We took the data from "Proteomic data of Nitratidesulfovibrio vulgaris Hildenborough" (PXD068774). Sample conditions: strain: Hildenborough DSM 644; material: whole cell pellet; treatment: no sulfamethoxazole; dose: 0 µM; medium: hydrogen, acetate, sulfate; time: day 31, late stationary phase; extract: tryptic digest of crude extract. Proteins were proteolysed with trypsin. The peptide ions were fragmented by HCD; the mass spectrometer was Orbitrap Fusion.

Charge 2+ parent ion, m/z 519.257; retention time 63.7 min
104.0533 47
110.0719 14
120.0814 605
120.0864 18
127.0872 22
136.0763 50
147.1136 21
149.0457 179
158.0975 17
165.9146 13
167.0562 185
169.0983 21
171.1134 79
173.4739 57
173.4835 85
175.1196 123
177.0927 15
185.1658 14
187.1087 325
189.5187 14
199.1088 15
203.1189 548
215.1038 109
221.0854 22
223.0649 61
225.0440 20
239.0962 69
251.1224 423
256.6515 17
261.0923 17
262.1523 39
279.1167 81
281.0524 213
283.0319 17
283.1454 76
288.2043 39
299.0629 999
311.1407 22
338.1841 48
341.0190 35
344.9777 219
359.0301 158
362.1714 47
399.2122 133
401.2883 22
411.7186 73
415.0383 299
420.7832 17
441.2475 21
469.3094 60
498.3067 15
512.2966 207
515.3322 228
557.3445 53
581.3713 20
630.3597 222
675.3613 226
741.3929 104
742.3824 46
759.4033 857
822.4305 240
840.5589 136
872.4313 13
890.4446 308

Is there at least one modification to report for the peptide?
No modifications to list.

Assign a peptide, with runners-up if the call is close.
FMEDNLLR (0.99)

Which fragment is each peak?
y6 = 759.4033; F immonium = 120.0814; a2 = 251.1224; y7 = 890.4446; y4 = 515.3322; y5 = 630.3597; y1 = 175.1196; y6-H2O = 741.3929; b2 = 279.1167; M immonium = 104.0533; y6-NH3 = 742.3824; y2 = 288.2043; y3 = 401.2883; y4-NH3 = 498.3067; y7-H2O = 872.4313

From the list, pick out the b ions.
b2.

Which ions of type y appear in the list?
y1, y2, y3, y4, y5, y6 and y7.

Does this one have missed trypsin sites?
Missed sites: 0.